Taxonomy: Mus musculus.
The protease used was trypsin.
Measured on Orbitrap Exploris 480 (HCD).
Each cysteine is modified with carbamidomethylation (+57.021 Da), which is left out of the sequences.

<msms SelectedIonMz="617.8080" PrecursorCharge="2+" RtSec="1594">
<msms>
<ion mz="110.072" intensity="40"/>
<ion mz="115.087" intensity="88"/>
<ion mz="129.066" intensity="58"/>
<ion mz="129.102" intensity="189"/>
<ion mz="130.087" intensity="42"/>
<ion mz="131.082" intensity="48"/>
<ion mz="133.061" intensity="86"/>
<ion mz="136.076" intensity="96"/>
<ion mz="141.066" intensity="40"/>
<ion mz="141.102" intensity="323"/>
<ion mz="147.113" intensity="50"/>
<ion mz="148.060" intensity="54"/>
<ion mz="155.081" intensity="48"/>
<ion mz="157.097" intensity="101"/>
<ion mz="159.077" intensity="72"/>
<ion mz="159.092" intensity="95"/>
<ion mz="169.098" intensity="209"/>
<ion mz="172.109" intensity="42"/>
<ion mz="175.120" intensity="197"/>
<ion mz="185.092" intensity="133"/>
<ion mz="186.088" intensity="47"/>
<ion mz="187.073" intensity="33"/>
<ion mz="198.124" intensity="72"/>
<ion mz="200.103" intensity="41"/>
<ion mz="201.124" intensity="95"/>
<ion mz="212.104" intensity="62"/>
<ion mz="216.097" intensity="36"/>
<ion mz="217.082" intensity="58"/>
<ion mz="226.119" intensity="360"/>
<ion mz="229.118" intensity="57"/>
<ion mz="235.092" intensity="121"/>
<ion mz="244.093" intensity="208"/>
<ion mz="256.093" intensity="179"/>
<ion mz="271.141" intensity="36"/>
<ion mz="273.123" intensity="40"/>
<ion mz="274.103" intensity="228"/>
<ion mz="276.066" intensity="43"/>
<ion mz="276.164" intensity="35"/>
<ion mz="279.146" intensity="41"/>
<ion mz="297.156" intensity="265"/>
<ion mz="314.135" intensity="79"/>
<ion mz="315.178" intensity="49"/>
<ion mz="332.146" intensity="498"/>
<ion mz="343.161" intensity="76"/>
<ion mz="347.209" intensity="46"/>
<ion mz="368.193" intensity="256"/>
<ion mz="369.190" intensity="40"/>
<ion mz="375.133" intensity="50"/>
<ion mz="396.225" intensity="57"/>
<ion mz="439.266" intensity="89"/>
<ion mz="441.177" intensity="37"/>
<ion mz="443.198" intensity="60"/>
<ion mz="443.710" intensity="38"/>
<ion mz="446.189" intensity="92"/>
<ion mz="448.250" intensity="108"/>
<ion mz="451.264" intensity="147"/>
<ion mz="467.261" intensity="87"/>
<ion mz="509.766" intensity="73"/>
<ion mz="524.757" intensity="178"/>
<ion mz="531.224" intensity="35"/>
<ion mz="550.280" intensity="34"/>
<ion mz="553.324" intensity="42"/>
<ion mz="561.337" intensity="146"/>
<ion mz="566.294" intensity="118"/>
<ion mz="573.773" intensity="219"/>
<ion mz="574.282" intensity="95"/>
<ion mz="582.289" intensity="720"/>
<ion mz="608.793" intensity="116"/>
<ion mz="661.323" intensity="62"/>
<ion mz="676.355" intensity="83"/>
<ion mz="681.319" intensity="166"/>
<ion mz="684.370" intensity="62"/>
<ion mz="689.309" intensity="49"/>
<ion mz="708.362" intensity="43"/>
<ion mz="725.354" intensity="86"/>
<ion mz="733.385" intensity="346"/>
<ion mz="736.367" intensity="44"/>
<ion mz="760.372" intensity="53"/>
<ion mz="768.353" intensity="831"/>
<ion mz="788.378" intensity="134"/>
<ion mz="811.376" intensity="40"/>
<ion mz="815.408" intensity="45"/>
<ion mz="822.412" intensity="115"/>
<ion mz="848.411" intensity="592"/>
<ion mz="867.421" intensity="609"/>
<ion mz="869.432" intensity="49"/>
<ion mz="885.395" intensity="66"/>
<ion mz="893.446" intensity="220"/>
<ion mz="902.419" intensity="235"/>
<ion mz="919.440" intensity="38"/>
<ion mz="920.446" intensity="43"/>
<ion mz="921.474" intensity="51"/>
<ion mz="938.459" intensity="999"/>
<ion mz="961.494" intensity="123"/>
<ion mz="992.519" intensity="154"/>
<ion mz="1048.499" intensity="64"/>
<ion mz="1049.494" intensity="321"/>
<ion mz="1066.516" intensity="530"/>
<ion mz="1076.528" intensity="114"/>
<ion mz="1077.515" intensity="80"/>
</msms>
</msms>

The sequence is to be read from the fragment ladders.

The precursor sits at m/z 617.8080 with charge 2+, so the neutral mass is 1233.601 Da.

y series, C-terminal end first, starting from the mass of water plus a proton (19.018):
y1 175.120: +156.102 = R
y3 451.264: +276.144 = possibly L/I + Y (order not shown)
y4 566.294: +115.030 = D
y5 681.319: +115.025 = D
y6 768.353: +87.034 = S
y7 867.421: +99.068 = V
y8 938.459: +71.038 = A
y9 1066.516: +128.057 = Q
Subtract the last y ion from the whole peptide (MH+): 168.09 = possibly A + P (order not shown)

We read the b series from the N-terminus, starting from a proton (1.007):
b2 169.098: +168.091 = possibly A + P (order not shown)
b3 297.156: +128.058 = Q
b4 368.193: +71.037 = A
b5 467.261: +99.068 = V

The steps fix <gap 168.091>QAVSDD<gap 276.144>R, where a mass stands for residues that they leave open.

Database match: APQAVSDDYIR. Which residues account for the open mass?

AP accounts for the 168.091 gap (calc. 168.090).
YI accounts for the 276.144 gap (calc. 276.147).
The peptide's calculated mass is 1233.599 Da.

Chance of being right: 99%
Peak labels: immonium Y (136.076), a2 (141.102), b2 (169.098), int. QA-CO (172.109), y1 (175.120), int. PQ-CO (198.124), int. QA (200.103), int. PQ (226.119), b3-H2O (279.146), b3 (297.156), b4 (368.193), int. PQAV (396.225), a5 (439.266), y3 (451.264), b5 (467.261), y9-H2O(2+) (524.757), y4 (566.294), y10-NH3(2+) (573.773), y10(2+) (582.289), y5 (681.319), y6 (768.353), y7 (867.421), y8-H2O (920.446), y8 (938.459), y9-H2O (1048.499), y9-NH3 (1049.494), y9 (1066.516)
Probable second peptide in the scan: ASDLDGDLTATR, charge 2, m/z 617.80; its peaks: b2 (159.077), b3 (274.103), y4 (448.250), y5 (561.337), y7 (733.385), y8 (848.411), y9 (961.494), y10 (1076.528)